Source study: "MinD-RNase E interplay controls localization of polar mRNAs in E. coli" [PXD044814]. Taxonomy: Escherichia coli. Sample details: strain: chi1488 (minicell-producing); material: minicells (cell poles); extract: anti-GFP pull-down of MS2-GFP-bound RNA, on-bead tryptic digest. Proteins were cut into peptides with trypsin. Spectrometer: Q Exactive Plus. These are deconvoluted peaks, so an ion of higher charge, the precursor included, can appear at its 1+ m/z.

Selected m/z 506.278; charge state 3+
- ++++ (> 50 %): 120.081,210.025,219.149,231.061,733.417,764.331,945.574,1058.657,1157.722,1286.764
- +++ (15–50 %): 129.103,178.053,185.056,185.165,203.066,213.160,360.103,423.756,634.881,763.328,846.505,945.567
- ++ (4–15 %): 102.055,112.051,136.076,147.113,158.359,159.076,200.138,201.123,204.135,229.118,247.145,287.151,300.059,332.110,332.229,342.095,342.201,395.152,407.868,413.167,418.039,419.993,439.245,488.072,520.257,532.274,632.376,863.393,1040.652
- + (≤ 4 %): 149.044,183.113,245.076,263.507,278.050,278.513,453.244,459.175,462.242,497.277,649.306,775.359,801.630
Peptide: DDEVIVLTGKDKGK
Probability: 99%
Modifications: none
Chemical formula: C65H113N17O24
Monoisotopic mass: 1515.8144 Da
Intensity explained: 55%
Protein's organism: Escherichia coli
Ion assignments: 1058.66 -> y(10); 1286.76 -> y(12); 1157.72 -> y(11); 231.06 -> b(2); 733.42 -> y(7); 945.57 -> y(9); 846.51 -> y(8); 360.10 -> b(3); 203.07 -> a(2); 185.17 -> internal-VI-CO; 213.16 -> internal-VI; 129.10 -> y(1)-H2O; 423.76 -> y(8)^2+; 634.88 -> y(12)-H2O^2+; 632.38 -> y(6); 102.06 -> imm(E); 1040.65 -> y(10)-H2O; 204.14 -> y(2); 342.20 -> internal-EVI; 229.12 -> internal-EV; 332.23 -> y(3); 201.12 -> internal-EV-CO; 332.11 -> a(3); 147.11 -> y(1); 342.10 -> b(3)-H2O; 159.08 -> internal-TG; 245.08 -> internal-DE; 459.18 -> b(4)